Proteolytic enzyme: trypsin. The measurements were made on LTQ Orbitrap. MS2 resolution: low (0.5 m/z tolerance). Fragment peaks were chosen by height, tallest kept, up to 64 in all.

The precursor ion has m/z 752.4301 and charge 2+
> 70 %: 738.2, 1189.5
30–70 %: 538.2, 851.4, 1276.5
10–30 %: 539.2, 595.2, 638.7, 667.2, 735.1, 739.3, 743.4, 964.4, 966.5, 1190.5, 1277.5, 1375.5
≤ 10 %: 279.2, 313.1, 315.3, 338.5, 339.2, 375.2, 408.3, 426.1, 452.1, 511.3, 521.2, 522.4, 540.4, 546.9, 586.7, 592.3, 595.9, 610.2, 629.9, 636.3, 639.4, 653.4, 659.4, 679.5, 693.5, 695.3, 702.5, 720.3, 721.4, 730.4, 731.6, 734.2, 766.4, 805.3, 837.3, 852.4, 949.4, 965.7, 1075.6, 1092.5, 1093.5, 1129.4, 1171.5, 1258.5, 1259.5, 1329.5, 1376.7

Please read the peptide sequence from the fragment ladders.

Since the precursor at m/z 752.4301 has charge 2+, its neutral mass is 1502.846 Da.

Reading from the C-terminal end, the y series starts at water plus a proton (19.018):
y? 375.2: +356.2 = a gap, left open
y? 538.2: +163.0 = Y
y? 667.2: +129.0 = E
y? 738.2: +71.0 = A
y? 851.4: +113.2 = L/I
y? 964.4: +113.0 = L/I
y? 1092.5: +128.1 = K/Q
y? 1189.5: +97.0 = P
y? 1276.5: +87.0 = S
y? 1375.5: +99.0 = V
Final y -> MH+: 128.4 = K/Q

Reading from the N-terminal end, the b series starts at a proton (1.007):
b? 315.3: +314.3 = a gap consistent with K/Q + W
b? 653.4: +338.1 = a gap, left open
b? 766.4: +113.0 = L/I
b? 837.3: +70.9 = A
b? 966.5: +129.2 = E
b? 1129.4: +162.9 = Y
b? 1329.5: +200.1 = a gap consistent with A + E, or L/I + S, or T + V
The whole peptide (MH+ - H2O) lies 156.3 above the last b ion, matching R

What the steps support is (K/Q)VSP(K/Q)LLAEY[200.1 Da]R; they leave the rest open. L is written for L/I.

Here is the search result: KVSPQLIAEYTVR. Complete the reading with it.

TV accounts for the 200.1 gap (calc. 200.116).
Peptide mass: 1502.846 Da (calculated).

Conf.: secure, 99%
Fragment matches:
1189.5 → y10
738.2 → y6
1276.5 → y11
851.4 → y7
538.2 → y4
1375.5 → y12
964.4 → y8
743.4 → precursor-H2O++
667.2 → y5
595.2 → y10++
1190.5 → y10 isotope
966.5 → b9
1277.5 → y11 isotope
539.2 → y4 isotope
638.7 → y11++
739.3 → y6 isotope
1092.5 → y9
1329.5 → b12
315.3 → b3
426.1 → y7++
852.4 → y7 isotope
1376.7 → y12 isotope
375.2 → y3
653.4 → b6
837.3 → b8
521.2 → y4-NH3
1075.6 → y9-NH3
1129.4 → b10
1258.5 → y11-H2O
721.4 → y6-NH3
766.4 → b7
636.3 → b6-NH3
720.3 → y6-H2O
546.9 → y9++
949.4 → b9-NH3
1171.5 → y10-H2O
1093.5 → y9 isotope